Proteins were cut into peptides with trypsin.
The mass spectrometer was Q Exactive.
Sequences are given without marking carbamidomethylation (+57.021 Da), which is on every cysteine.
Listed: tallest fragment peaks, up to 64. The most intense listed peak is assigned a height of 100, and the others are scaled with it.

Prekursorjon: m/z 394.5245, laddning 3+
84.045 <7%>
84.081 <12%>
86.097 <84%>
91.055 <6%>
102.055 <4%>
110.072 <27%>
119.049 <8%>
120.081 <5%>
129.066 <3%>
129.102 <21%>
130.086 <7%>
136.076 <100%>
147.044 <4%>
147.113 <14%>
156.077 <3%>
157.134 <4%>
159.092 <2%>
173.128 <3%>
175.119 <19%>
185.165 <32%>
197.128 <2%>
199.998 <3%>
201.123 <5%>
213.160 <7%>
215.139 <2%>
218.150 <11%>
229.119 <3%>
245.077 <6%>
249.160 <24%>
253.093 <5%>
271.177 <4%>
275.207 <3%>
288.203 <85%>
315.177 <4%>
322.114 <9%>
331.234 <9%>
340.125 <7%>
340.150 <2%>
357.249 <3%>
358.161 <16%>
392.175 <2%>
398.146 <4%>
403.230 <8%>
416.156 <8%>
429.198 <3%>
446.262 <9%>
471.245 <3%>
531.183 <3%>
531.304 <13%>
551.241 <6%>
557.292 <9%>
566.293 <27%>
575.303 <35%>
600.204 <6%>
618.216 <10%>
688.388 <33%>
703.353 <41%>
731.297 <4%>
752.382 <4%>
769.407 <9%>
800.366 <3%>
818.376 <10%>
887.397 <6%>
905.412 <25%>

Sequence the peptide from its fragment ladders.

The precursor has m/z 394.5245 and charge 3+, which gives a neutral mass of 1180.552 Da.

y series, C-terminal end first, starting from the mass of water plus a proton (19.018):
y1 175.119: +156.101 = R
y2 288.203: +113.084 = L/I
y3 403.230: +115.027 = D
y4 566.293: +163.063 = Y
y5 703.353: +137.060 = H
y6 818.376: +115.023 = D
y7 905.412: +87.036 = S
End of the y ladder to MH+: 276.15 = a gap that fits L/I + Y (order open)

Partial sequence: (276.15 Da)SDHYDLR. Read L as L or I.

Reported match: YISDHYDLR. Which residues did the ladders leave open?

Gap 276.15 -> YI (276.147)
The peptide's calculated mass is 1180.551 Da.

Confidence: 0.99
Identified fragments: y1 175.119, y2 288.203, y3 403.230, y4 566.293, y5 703.353, y6 818.376, y7 905.412, y2-NH3 271.177, y6-H2O 800.366, y7-H2O 887.397, a2 249.160, internal IS-CO 173.128, internal IS 201.123, internal DL 229.119, internal DH 253.093, internal SDH-H2O 322.114, internal SDH 340.125, internal DHY 416.156, internal DHYD 531.183, imm L/I 86.097, imm H 110.072, imm Y 136.076